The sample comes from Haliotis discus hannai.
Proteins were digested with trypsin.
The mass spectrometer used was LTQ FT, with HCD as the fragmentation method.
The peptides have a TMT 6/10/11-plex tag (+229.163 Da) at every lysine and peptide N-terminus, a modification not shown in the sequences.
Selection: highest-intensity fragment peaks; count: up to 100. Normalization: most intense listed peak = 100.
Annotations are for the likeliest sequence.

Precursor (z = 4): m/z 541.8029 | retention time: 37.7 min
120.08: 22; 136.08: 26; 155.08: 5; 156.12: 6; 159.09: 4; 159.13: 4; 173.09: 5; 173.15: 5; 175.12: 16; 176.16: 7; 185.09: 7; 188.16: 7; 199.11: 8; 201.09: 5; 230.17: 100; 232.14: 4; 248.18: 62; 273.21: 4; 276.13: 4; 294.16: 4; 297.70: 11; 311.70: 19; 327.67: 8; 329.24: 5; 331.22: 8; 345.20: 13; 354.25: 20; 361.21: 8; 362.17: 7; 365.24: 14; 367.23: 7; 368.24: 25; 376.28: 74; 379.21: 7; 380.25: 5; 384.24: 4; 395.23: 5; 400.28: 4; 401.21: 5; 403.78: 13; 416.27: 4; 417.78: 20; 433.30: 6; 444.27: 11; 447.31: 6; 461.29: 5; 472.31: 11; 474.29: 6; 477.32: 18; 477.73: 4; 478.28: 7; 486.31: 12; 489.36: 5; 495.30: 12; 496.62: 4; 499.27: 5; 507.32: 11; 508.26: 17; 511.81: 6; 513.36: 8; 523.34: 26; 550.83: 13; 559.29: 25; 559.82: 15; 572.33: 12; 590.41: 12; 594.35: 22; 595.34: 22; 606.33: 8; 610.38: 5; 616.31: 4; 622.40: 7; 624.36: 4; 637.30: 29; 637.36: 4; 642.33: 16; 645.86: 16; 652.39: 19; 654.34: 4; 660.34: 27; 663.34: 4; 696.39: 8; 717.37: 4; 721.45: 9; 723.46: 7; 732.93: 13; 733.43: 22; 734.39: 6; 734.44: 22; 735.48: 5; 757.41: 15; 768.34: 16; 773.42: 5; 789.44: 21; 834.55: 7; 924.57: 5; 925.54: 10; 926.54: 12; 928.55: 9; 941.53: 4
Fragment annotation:
m/z 376.28: y1 +K
m/z 380.25: y4^2 +NLR
m/z 495.30: y6^2 +TE
m/z 559.82: y7^2 +E
m/z 595.34: y8^2 +A
m/z 645.86: y9^2 +T
m/z 696.39: y10^2 +T
m/z 345.20: b1 +D
m/z 444.27: b2 +V
m/z 559.29: b3 +N[Deamidated]
m/z 660.34: b4 +T
m/z 773.42: b5 +L
m/z 637.36: y9-17^2
m/z 642.33: b4-18
m/z 416.27: a2
m/z 230.17: cleaved tag
Interpretation: DVN[Deamidated]TLTTAETENLRK
Estimated confidence: confident, 98%
Runners-up: nothing close
Mods: deamidation on N3
Calculated mass: 2163.1789 Da
Mass error: +1.7 ppm
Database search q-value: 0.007
Precursor neutral mass: 2163.182 Da
Order not shown by the fragments: T10-E11, N12-R14